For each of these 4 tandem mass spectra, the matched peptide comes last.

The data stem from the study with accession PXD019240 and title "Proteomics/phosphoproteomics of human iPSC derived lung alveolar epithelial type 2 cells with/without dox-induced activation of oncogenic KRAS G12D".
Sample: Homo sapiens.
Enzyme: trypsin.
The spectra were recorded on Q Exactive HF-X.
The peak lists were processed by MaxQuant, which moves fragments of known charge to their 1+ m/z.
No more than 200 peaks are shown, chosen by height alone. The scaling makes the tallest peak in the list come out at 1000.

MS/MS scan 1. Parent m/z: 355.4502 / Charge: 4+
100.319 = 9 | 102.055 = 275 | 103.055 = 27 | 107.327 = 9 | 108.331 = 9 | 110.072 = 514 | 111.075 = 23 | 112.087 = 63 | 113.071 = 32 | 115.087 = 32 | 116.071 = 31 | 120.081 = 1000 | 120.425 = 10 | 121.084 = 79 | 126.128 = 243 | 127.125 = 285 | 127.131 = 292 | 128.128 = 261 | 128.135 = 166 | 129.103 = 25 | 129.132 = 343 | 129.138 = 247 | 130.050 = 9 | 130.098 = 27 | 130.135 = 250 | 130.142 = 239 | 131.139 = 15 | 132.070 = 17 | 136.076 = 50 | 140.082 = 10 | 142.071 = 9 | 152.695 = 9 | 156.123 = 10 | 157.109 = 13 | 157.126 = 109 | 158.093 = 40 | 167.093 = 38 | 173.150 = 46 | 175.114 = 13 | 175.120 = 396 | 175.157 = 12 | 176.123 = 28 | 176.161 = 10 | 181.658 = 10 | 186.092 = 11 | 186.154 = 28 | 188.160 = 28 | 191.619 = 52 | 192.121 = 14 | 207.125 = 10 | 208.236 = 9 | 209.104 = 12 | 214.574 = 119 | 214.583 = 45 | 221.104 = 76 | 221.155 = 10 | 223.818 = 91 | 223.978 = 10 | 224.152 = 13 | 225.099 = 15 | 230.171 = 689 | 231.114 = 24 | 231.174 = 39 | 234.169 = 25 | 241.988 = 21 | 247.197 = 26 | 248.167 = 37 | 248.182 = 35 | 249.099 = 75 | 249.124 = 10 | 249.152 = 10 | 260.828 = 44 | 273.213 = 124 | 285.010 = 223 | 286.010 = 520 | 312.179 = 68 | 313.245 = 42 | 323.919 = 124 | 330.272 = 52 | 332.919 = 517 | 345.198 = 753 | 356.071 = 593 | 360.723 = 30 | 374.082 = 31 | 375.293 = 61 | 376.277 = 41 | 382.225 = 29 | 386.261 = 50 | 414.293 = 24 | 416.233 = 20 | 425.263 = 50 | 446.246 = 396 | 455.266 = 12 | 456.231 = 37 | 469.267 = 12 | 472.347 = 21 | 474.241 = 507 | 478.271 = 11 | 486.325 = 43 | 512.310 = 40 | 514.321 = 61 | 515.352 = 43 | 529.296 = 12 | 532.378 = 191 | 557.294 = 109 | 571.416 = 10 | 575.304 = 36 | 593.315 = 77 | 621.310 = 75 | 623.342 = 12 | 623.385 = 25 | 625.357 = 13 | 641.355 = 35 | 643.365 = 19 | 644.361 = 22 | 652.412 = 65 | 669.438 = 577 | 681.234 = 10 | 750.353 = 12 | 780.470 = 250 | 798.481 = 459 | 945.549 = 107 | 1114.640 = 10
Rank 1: [+229.1629]-DEFEHK[+229.1629]R (99%)
Modified residues: a TMT 6/10/11-plex tag on the N-terminus and a TMT 6/10/11-plex tag on K6; Molecular formula: C57[13C]8H101N15[15N]2O18; Precursor mass error: -0.2 ppm; Matched intensity: 67%; Cleavages seen: 6 of 6; Protein: Heat shock 70 kDa protein 1A (HSPA1A, P0DMV8)
Fragment assignments:
  102.055 imm E
  110.072 imm H
  111.075 imm H+i
  112.087 imm R-NH3
  120.081 imm F
  121.084 imm F+i
  126.128 reporter ion
  127.125 reporter ion
  127.131 reporter ion
  128.128 reporter ion
  128.135 reporter ion
  129.132 reporter ion
  129.138 reporter ion
  130.135 reporter ion
  130.142 reporter ion
  131.139 reporter ion
  157.109 y1-H2O
  158.093 y1-NH3
  175.120 y1
  176.123 y1+i
  223.818 y3^3
  224.152 y3^3+i
  230.171 intact tag
  231.174 intact tag+i
  345.198 b1
  446.246 a2
  456.231 b2-H2O
  474.241 b2
  515.352 y2-NH3
  532.378 y2
  593.315 a3
  621.310 b3
  652.412 y3-NH3
  669.438 y3
  750.353 b4
  780.470 y4-H2O
  798.481 y4
  945.549 y5

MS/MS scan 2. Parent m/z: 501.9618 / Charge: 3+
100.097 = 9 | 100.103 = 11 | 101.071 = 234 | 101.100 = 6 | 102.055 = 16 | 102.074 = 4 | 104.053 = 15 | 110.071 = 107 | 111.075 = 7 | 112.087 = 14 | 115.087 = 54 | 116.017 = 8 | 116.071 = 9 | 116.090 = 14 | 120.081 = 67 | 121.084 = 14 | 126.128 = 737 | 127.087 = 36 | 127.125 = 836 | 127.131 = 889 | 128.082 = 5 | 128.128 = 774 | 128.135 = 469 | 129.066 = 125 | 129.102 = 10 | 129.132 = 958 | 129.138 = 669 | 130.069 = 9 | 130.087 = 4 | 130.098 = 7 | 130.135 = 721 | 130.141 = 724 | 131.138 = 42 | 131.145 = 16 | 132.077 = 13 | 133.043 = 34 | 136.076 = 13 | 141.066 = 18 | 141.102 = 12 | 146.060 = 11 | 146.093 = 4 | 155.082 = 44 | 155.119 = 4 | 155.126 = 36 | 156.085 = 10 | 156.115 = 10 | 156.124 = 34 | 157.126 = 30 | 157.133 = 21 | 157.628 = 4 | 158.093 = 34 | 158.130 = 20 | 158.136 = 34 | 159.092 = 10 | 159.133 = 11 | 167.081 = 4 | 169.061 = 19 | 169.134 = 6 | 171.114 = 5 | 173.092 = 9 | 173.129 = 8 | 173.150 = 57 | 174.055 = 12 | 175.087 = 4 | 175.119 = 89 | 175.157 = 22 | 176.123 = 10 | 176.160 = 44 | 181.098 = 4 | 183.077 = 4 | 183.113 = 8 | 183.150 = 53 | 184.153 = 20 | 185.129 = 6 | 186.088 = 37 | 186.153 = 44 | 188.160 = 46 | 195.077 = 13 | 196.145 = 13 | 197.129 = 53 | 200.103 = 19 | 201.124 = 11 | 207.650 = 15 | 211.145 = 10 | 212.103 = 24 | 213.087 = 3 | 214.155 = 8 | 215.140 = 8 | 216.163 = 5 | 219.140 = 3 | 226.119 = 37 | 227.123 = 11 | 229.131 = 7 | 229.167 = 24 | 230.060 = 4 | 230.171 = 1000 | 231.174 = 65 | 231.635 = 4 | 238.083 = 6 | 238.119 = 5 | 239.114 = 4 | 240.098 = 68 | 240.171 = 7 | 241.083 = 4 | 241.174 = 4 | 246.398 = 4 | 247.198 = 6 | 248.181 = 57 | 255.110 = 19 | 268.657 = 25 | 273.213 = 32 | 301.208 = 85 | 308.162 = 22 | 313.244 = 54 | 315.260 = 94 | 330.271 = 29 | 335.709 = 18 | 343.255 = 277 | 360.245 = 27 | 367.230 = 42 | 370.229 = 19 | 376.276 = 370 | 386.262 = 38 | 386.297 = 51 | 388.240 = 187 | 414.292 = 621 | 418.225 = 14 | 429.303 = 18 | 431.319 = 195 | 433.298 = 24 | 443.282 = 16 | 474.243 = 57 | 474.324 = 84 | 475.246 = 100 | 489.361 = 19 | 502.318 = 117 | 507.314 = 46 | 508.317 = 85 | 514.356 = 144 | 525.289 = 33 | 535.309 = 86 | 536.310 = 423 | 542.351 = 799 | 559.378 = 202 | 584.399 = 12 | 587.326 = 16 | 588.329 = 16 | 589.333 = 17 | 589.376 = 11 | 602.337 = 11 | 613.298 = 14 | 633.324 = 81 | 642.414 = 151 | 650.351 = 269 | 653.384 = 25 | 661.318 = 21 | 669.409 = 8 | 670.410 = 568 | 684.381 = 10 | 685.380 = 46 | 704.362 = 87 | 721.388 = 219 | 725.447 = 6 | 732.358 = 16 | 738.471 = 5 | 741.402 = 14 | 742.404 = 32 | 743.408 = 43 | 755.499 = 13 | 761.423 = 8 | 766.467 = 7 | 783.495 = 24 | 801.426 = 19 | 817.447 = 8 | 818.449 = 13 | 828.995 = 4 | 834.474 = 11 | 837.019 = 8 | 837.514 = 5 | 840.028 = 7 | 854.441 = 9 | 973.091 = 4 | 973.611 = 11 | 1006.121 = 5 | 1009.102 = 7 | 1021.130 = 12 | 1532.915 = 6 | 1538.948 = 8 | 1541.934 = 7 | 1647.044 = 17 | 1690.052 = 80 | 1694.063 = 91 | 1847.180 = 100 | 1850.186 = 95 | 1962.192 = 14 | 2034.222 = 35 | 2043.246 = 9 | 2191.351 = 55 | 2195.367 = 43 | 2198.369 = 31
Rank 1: [+229.1629]-LAQQIANC[+57.0215]K[+229.1629] (99%)
Modified residues: a TMT 6/10/11-plex tag on the N-terminus, carbamidomethylation on C8 and a TMT 6/10/11-plex tag on K9; Molecular formula: C59[13C]8H116N16[15N]2O18S; Precursor mass error: -0.6 ppm; Matched intensity: 74%; Cleavages seen: 8 of 8; Protein: E3 ubiquitin-protein ligase Midline-1 (MID1, O15344)
Fragment assignments:
  101.071 imm Q
  102.074 imm Q+i
  126.128 reporter ion
  127.125 reporter ion
  127.131 reporter ion
  128.128 reporter ion
  128.135 reporter ion
  129.132 reporter ion
  129.138 reporter ion
  130.135 reporter ion
  130.141 reporter ion
  131.138 reporter ion
  131.145 reporter ion
  133.043 imm C(cam)
  157.133 int. IA-CO
  158.093 int. AN-CO
  185.129 int. IA
  186.088 int. AN
  200.103 int. AQ
  230.171 intact tag
  231.174 intact tag+i
  268.657 y2^2
  315.260 a1
  343.255 b1
  376.276 y1
  386.297 a2
  414.292 b2
  514.356 a3
  536.310 y2
  542.351 b3
  633.324 y3-NH3
  642.414 a4
  650.351 y3
  653.384 b4-NH3
  670.410 b4
  704.362 y4-NH3
  721.388 y4
  755.499 a5
  766.467 b5-NH3
  783.495 b5
  817.447 y5-NH3
  834.474 y5

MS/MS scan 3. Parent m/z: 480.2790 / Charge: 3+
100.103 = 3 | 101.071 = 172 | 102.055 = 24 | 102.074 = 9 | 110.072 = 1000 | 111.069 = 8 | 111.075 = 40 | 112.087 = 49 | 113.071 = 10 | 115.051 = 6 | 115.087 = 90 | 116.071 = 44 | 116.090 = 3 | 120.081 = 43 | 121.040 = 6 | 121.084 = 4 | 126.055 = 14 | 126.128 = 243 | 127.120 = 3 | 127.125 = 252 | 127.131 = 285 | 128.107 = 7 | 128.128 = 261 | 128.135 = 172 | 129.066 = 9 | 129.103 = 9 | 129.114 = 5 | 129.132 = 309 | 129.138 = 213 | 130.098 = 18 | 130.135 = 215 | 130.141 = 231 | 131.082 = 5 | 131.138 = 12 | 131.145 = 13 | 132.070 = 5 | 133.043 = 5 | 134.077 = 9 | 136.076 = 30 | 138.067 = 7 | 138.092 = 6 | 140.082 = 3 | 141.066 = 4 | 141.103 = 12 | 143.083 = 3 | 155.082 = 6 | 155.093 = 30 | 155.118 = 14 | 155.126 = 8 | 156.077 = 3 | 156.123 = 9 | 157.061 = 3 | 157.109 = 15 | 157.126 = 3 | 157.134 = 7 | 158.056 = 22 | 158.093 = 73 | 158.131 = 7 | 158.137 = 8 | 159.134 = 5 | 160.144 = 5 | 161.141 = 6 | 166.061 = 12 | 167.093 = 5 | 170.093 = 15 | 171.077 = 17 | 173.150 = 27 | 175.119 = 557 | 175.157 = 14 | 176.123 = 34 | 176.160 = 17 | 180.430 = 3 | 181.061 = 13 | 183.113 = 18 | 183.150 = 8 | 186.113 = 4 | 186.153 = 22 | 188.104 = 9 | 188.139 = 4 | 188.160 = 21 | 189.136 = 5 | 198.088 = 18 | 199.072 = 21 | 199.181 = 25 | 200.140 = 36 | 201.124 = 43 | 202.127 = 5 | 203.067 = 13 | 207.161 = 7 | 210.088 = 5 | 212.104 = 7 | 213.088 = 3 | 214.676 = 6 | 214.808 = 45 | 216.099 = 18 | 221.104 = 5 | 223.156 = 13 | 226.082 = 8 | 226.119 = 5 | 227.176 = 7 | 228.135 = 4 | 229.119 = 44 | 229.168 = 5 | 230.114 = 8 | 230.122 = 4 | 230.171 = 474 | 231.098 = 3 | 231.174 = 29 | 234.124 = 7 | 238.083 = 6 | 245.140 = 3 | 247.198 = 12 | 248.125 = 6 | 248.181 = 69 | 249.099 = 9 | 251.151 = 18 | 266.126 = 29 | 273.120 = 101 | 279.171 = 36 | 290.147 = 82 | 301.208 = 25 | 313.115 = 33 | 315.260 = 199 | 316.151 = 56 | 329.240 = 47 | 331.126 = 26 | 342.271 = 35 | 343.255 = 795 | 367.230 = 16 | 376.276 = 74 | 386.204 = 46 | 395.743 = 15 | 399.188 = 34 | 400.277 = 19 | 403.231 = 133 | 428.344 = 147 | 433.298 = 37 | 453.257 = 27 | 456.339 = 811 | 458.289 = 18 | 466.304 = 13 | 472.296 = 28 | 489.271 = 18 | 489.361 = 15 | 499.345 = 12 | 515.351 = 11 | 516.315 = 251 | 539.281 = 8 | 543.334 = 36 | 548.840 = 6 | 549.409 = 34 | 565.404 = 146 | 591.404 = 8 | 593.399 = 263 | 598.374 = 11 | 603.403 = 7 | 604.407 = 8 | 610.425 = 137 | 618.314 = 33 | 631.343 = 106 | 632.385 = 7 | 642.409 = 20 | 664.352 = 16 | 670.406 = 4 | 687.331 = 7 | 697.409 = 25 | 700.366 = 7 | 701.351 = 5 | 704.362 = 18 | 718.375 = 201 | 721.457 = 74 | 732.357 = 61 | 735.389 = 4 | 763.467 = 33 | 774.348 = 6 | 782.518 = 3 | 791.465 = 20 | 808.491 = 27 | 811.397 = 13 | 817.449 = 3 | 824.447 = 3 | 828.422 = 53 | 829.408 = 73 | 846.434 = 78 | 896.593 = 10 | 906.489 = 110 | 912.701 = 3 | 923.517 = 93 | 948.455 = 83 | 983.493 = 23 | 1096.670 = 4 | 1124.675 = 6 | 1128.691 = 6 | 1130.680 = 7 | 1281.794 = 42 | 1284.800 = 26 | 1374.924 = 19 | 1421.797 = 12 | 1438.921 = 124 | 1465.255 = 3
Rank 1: [+229.1629]-LIHQSDIIDR (99%)
Modified residues: a TMT 6/10/11-plex tag on the N-terminus; Molecular formula: C60[13C]4H108N17[15N]O19; Precursor mass error: +0.6 ppm; Matched intensity: 79%; Cleavages seen: 9 of 9; Protein: Cytosolic carboxypeptidase 1 (AGTPBP1, Q9UPW5)
Fragment assignments:
  101.071 imm Q
  102.074 imm Q+i
  110.072 imm H
  111.075 imm H+i
  112.087 imm R-NH3
  126.128 reporter ion
  127.120 reporter ion
  127.125 reporter ion
  127.131 reporter ion
  128.128 reporter ion
  128.135 reporter ion
  129.114 imm R
  129.132 reporter ion
  129.138 reporter ion
  130.135 reporter ion
  130.141 reporter ion
  131.138 reporter ion
  131.145 reporter ion
  157.109 y1-H2O
  158.093 y1-NH3
  175.119 y1
  176.123 y1+i
  188.104 int. QS-CO
  198.088 int. QS-H2O
  199.181 int. II-CO
  201.124 int. DI-CO
  202.127 int. DI-CO+i
  203.067 int. SD
  216.099 int. QS
  223.156 int. IH-CO
  227.176 int. II
  229.119 int. DI
  230.122 int. DI+i
  230.171 intact tag
  231.174 intact tag+i
  251.151 int. IH
  266.126 int. HQ
  273.120 y2-NH3
  290.147 y2
  313.115 int. QSD-H2O
  315.260 a1
  316.151 int. SDI
  331.126 int. QSD
  343.255 b1
  386.204 y3-NH3
  395.743 b5-H2O^2
  403.231 y3
  428.344 a2
  453.257 b6-H2O^2
  456.339 b2
  516.315 y4
  565.404 a3
  593.399 b3
  631.343 y5
  700.366 y6-H2O
  701.351 y6-NH3
  718.375 y6
  721.457 b4
  791.465 b5-NH3
  808.491 b5
  828.422 y7-H2O
  829.408 y7-NH3
  846.434 y7
  906.489 b6-NH3
  923.517 b6
  983.493 y8

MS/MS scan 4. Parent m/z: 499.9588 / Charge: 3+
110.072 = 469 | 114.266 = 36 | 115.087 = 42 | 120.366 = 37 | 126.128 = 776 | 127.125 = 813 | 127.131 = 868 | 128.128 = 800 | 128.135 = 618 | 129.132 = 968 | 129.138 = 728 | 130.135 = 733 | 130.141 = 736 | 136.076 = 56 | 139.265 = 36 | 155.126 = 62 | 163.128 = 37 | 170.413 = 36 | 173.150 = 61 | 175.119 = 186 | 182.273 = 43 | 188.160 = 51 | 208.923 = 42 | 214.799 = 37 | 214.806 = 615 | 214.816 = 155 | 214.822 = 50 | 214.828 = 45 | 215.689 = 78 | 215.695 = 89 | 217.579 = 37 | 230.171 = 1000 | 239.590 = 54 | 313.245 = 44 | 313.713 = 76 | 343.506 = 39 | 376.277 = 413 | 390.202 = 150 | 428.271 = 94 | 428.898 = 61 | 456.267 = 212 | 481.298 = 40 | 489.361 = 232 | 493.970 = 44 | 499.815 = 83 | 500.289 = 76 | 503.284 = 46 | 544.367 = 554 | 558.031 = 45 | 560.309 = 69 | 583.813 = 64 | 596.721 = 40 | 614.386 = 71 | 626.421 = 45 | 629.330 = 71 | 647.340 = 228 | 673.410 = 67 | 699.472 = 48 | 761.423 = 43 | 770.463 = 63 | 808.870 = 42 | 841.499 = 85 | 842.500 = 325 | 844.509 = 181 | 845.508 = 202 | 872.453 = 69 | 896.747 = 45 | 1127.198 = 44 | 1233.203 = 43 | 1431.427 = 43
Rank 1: [+229.1629]-C[+57.0215]LGSPQHLK[+229.1629] (85%); or [+229.1629]-C[+57.0215]LGSPQHIK[+229.1629] (15%)
Leucine and isoleucine cannot be told apart here.
Modified residues: a TMT 6/10/11-plex tag on the N-terminus, carbamidomethylation on C1 and a TMT 6/10/11-plex tag on K9; Molecular formula: C60[13C]8H114N16[15N]2O17S; Precursor mass error: +0.4 ppm; Matched intensity: 68%; Cleavages seen: 7 of 8
Fragment assignments under the best match:
  110.072 imm H
  126.128 reporter ion
  127.125 reporter ion
  127.131 reporter ion
  128.128 reporter ion
  128.135 reporter ion
  129.132 reporter ion
  129.138 reporter ion
  130.135 reporter ion
  130.141 reporter ion
  230.171 intact tag
  313.713 y3^2
  376.277 y1
  390.202 b1
  489.361 y2
  503.284 b2
  560.309 b3
  626.421 y3
  629.330 b4-H2O
  647.340 b4
  872.453 b6